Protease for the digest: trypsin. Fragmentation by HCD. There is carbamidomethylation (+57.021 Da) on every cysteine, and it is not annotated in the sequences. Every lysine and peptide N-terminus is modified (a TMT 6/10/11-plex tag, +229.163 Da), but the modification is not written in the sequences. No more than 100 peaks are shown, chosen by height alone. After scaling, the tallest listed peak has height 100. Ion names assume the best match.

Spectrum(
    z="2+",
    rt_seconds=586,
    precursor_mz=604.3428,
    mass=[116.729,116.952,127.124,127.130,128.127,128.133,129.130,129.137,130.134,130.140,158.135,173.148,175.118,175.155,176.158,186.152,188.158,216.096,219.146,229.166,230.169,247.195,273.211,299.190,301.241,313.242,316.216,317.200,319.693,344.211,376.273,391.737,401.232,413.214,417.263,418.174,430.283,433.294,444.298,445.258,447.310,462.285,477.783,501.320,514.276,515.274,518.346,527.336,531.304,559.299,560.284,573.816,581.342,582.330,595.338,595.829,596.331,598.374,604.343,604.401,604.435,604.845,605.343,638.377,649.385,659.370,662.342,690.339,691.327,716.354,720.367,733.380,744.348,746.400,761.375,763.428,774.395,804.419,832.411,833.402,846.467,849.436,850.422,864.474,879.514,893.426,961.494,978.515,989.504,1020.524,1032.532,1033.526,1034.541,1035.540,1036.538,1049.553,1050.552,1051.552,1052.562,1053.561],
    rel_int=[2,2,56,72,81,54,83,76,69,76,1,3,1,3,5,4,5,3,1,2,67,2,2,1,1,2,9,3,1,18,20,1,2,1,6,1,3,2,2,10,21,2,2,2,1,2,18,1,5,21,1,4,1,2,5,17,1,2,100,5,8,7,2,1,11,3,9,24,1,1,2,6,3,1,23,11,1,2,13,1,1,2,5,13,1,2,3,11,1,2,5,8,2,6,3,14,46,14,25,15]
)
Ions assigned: y1 +K (376.273); y2 +A (447.310); y3 +A (518.346); y4 +M (649.385); y5 +N (763.428); y6 +T (864.474); b1 +N (344.211); b2 +T (445.258); b3 +N (559.299); b4 +M (690.339); b5 +A (761.375); b6 +A (832.411); y2-17 (430.283); y3-17 (501.320); y5-17 (746.400); y6-18 (846.467); b5-17 (744.348); a1 (316.216); a2 (417.263); a3 (531.304); a4 (662.342); a5 (733.380); a6 (804.419); p-18^2 (595.338); p-17^2 (595.829); p^2 (604.343); internal-TN (216.096); internal-TNMA (418.174); tag ion (230.169); tag reporter (127.124); tag reporter (127.130); tag reporter (128.127); tag reporter (128.133); tag reporter (129.130); tag reporter (129.137); tag reporter (130.134); tag reporter (130.140); p-17^2 isotope (596.331); p^2 isotope (604.845); p^2 2nd isotope (605.343)
First choice: NTNMAAK
Chance of being right: 99%
Modified residues: only the fixed ones
Calculated monoisotopic mass: 1206.6796 Da
Share of listed intensity explained: 80%
Backbone bonds with an ion: 6 of 6
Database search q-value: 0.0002
Measured neutral mass: 1206.671 Da